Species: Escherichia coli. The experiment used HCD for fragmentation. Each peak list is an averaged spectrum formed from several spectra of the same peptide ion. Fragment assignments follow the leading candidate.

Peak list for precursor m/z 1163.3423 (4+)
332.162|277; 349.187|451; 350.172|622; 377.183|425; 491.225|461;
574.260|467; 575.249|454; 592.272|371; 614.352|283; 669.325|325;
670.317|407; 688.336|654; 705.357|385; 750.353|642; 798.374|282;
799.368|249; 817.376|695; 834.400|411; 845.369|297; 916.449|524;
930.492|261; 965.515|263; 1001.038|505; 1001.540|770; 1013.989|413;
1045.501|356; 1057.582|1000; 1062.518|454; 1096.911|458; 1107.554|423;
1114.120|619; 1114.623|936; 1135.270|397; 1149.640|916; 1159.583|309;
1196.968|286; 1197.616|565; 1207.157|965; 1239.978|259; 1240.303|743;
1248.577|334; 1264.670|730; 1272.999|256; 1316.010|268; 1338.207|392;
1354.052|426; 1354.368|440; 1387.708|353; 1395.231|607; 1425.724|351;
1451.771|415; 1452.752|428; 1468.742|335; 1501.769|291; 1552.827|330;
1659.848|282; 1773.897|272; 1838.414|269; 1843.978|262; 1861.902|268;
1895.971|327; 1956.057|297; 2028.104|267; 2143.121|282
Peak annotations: a4+ (349.187), b4+ (377.183), b5+ (491.225), b6-H2O+ (574.260), b6-NH3+ (575.249), b6+ (592.272), b7-NH3+ (688.336), b7+ (705.357), y6+ (750.353), b8-NH3+ (817.376), b8+ (834.400), b9-NH3+ (916.449), y25+++ (930.492), y17++ (965.515), y18++ (1001.038), y18++ M+1 (1001.540), b10-NH3+ (1045.501), y19++ (1057.582), b10+ (1062.518), y9+ (1107.554), y20++ (1114.120), y20++ M+1 (1114.623), y21++ (1149.640), y33+++ (1196.968), y22++ (1207.157), y34+++ (1239.978), y34+++ M+1 (1240.303), b12+ (1248.577), y23++ (1264.670), y35+++ (1272.999), y36+++ (1316.010), y24++ (1338.207), y25++ (1395.231), y26++ (1451.771), y42+++ (1501.769), b18+ (1861.902)
Leading candidate: FTGANTLEVEGEN[+0.9840]GKTVINFDN[+0.9840]AIIAAGSRPIQLPFIPHEDPR, probability 95%
Mods: deamidation on N13 and deamidation on N22
Calculated monoisotopic mass: 4649.3402 Da
Intensity explained: 65%
Backbone bonds with an ion: 21 of 42
Protein match: Dihydrolipoyl dehydrogenase (lpdA, P0A9P0)
Species: Escherichia coli